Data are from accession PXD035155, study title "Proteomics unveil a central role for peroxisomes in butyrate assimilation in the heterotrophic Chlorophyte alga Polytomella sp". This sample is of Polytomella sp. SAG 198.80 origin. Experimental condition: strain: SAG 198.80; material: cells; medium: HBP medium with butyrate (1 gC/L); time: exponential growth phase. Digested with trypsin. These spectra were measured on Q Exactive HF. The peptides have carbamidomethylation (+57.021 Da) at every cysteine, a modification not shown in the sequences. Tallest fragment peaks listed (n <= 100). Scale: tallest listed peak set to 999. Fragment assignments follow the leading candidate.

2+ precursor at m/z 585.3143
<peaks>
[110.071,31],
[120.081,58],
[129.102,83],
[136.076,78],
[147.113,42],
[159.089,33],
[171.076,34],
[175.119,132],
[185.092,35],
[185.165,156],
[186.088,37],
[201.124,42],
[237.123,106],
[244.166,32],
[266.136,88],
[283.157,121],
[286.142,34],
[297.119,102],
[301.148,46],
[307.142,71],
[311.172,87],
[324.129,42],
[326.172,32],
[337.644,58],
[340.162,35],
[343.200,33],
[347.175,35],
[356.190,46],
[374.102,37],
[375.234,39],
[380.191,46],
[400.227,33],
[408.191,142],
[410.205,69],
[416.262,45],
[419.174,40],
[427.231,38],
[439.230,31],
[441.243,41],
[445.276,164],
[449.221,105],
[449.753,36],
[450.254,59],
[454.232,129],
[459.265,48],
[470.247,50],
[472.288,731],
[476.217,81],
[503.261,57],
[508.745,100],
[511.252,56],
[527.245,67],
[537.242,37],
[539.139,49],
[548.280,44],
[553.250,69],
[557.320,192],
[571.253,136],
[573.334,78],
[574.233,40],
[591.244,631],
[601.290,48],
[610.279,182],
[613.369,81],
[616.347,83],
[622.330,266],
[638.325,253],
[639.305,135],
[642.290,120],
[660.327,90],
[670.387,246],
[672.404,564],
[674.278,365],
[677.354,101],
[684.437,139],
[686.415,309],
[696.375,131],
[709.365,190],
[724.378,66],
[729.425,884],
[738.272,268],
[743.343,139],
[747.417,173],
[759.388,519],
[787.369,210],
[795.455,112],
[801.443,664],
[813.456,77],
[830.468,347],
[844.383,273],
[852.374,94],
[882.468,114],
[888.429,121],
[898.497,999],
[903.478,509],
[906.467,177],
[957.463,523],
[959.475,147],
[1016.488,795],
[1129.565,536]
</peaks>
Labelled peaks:
147.113: y1
307.142: y2
408.191: y3
571.253: y4
642.290: y5
743.343: y6
844.383: y7
957.463: y8
129.102: y1-18
553.250: y4-18
185.165: a2
136.076: Imm-Y
Leading candidate: LVLTTAYTCK [0.90]
Precursor error: -1.8 ppm; Intensity explained: 11%; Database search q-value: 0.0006; Order taken from the database: L1-V2